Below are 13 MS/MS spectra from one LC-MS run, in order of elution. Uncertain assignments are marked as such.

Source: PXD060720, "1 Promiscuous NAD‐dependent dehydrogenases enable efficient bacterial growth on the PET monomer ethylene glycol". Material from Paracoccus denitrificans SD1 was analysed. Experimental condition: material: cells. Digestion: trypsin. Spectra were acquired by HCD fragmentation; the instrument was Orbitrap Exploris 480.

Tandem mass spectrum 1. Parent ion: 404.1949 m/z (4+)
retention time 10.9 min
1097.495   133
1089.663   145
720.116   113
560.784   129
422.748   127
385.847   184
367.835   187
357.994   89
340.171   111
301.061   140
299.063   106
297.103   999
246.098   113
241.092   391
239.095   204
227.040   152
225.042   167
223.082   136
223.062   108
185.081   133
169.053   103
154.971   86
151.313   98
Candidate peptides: unknown

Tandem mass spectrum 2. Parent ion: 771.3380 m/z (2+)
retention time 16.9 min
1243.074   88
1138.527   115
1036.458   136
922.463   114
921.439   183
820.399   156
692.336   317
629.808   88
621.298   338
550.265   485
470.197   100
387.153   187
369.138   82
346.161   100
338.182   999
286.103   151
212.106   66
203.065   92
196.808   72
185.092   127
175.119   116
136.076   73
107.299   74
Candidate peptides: unidentified

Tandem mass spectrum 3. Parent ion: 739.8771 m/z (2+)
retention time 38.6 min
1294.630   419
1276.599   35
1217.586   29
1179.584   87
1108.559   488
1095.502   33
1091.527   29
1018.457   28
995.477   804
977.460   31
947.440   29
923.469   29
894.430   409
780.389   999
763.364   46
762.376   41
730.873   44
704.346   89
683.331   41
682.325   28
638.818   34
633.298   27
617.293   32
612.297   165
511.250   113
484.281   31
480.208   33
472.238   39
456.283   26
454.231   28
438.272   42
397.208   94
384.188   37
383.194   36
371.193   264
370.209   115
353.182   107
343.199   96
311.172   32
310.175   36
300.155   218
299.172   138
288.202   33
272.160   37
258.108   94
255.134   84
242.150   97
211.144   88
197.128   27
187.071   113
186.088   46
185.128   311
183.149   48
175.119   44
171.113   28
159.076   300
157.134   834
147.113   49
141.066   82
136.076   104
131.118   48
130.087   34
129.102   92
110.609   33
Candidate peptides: no peptide assigned

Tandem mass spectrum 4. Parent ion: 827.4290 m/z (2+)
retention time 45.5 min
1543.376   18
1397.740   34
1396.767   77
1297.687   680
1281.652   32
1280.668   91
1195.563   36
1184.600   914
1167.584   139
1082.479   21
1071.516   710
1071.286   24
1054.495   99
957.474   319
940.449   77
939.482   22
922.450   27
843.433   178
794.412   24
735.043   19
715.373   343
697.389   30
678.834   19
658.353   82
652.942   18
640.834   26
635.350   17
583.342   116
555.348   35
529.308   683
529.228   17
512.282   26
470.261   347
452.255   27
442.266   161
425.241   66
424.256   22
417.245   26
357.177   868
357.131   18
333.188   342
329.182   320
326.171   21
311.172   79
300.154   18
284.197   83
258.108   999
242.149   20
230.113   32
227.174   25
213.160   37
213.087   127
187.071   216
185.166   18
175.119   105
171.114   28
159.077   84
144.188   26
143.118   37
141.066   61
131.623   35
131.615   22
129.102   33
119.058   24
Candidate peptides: unknown

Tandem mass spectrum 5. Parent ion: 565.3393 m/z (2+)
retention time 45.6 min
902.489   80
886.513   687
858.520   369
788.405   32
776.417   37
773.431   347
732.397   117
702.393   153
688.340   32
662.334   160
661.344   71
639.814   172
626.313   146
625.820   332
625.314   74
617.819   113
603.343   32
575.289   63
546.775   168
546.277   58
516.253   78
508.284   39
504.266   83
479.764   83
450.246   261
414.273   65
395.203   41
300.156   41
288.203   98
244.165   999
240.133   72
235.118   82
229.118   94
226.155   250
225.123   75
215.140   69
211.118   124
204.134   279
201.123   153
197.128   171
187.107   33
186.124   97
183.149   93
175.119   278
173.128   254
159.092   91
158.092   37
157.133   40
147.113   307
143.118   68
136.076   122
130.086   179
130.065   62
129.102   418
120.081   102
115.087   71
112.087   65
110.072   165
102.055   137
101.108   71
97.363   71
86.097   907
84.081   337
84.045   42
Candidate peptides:
  RVVFAEALPK | 75%
Identified fragments: 147.113 [y1] | 244.165 [y2] | 702.393 [b6] | 773.431 [b7] | 886.513 [b8] | 129.102 [y1-H2O] | 130.086 [y1-NH3] | 226.155 [y2-H2O] | 858.520 [a8] | 84.045 [Imm-E-H2O] | 84.081 [Imm-K-NH3] | 86.097 [Imm-L/I] | 101.108 [Imm-K] | 102.055 [Imm-E] | 112.087 [Imm-R-NH3] | 120.081 [Imm-F]

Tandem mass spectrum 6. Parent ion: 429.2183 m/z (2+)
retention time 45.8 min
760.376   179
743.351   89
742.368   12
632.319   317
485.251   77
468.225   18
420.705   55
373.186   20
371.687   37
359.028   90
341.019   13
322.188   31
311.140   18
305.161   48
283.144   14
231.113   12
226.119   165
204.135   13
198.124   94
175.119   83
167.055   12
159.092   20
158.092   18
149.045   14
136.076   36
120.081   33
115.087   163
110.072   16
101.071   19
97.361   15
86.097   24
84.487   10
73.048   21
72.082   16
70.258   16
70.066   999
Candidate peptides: no reliable match

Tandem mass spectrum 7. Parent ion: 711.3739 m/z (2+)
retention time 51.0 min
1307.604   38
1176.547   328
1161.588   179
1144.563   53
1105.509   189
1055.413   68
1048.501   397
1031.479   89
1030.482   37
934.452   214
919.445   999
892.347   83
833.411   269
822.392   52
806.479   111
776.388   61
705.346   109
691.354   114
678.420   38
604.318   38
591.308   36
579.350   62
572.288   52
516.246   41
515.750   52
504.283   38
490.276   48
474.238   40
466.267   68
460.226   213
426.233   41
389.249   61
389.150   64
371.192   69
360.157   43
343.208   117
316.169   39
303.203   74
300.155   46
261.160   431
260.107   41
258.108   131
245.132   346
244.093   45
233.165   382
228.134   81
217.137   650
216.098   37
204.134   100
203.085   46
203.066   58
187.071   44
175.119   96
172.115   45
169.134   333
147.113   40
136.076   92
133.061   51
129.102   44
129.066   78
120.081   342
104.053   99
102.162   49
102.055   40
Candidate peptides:
  LFINTGANSDTLR | 99%
Identified fragments: 175.119 [y1] | 389.249 [y3] | 504.283 [y4] | 591.308 [y5] | 705.346 [y6] | 776.388 [y7] | 833.411 [y8] | 934.452 [y9] | 1048.501 [y10] | 1161.588 [y11] | 261.160 [b2] | 1030.482 [y10-H2O] | 1031.479 [y10-NH3] | 515.750 [y10-H2O 2+] | 516.246 [y10-NH3 2+] | 1144.563 [y11-NH3] | 572.288 [y11-H2O 2+] | 233.165 [a2] | 120.081 [Imm-F]

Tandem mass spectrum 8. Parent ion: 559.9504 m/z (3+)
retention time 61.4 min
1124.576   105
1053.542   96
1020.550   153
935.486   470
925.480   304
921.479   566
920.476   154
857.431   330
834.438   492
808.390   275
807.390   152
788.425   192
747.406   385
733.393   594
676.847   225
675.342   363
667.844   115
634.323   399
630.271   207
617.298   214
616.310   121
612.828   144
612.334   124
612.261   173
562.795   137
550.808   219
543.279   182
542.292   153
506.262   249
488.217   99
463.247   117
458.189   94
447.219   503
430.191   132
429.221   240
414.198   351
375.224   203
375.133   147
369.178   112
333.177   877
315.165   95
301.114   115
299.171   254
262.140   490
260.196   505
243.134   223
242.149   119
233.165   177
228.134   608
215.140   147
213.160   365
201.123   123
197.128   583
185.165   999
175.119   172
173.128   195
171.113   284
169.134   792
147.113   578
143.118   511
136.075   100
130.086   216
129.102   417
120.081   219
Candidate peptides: unassigned

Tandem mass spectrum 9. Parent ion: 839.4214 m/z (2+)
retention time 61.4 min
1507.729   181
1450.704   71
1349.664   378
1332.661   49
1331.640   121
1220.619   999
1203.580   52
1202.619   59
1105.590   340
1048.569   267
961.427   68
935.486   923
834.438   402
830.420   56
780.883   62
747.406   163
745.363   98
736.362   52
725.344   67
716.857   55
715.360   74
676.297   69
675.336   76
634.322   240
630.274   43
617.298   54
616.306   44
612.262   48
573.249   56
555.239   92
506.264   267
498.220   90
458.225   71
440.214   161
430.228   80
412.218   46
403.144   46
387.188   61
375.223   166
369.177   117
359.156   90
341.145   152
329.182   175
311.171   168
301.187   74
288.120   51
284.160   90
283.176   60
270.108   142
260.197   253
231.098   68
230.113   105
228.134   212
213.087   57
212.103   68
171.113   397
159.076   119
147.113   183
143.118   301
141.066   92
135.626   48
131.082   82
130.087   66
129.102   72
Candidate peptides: no reliable match

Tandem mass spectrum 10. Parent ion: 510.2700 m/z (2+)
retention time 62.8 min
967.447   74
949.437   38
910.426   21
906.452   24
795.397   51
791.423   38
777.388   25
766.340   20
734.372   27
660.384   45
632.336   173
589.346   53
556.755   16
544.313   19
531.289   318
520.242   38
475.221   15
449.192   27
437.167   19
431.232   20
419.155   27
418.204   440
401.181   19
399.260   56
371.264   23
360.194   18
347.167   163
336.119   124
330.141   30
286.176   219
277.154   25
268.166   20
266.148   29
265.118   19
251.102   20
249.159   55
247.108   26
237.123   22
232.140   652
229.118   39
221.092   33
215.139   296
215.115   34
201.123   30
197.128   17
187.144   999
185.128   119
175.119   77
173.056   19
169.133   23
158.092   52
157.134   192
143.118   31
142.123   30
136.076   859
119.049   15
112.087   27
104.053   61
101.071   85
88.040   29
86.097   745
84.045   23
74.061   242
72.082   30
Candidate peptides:
  LDMAGPFIR | 75%
Identified fragments: 175.119 [y1] | 589.346 [y5] | 660.384 [y6] | 791.423 [y7] | 906.452 [y8] | 229.118 [b2] | 158.092 [y1-NH3] | 201.123 [a2] | 86.097 [Imm-L/I] | 88.040 [Imm-D] | 104.053 [Imm-M] | 112.087 [Imm-R-NH3]
Another precursor seems to contribute: TIALYGDYTLADGR, 3+, precursor 510.26. Ions: 215.139 [b2] | 232.140 [y2] | 286.176 [b3] | 347.167 [y3] | 399.260 [b4] | 418.204 [y4] | 531.289 [y5] | 632.336 [y6] | 734.372 [b7] | 795.397 [y7] | 910.426 [y8] | 967.447 [y9]

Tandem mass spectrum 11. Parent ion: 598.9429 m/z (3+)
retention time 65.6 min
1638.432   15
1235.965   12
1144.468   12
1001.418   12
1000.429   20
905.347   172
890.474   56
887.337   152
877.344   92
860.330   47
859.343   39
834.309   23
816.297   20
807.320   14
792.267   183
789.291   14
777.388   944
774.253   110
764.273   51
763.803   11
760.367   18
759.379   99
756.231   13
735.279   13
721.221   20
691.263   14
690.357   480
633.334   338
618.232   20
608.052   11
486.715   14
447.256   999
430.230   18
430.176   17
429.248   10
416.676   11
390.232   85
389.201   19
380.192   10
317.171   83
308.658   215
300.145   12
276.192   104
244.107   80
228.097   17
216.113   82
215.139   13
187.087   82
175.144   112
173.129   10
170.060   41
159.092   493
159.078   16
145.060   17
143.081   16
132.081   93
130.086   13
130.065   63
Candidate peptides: no peptide assigned

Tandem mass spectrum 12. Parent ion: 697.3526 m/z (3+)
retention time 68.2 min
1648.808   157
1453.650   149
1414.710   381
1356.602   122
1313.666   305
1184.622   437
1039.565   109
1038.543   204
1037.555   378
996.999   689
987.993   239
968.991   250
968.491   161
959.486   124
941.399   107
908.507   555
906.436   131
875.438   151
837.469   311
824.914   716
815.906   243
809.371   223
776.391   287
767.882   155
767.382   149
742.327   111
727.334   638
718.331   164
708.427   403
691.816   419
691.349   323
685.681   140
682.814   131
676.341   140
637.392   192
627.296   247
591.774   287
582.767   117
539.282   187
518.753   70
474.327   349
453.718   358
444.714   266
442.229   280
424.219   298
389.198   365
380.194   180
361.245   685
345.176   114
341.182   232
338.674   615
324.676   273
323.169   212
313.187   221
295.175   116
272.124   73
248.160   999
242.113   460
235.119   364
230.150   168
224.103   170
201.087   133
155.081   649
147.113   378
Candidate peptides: unassigned

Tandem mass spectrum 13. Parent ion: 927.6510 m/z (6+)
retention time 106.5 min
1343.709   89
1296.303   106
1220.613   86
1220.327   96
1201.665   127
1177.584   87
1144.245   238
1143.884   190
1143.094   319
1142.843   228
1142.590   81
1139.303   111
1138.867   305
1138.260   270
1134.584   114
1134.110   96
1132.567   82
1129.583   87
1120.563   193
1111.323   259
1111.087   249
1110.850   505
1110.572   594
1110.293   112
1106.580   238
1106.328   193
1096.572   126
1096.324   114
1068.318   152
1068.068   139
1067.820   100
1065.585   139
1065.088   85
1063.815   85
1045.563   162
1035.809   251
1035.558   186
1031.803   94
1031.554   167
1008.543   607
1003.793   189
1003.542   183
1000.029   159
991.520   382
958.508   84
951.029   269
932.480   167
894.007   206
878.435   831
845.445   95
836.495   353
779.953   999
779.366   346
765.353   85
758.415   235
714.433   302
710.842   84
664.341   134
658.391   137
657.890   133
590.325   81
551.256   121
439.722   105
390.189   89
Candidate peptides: no reliable match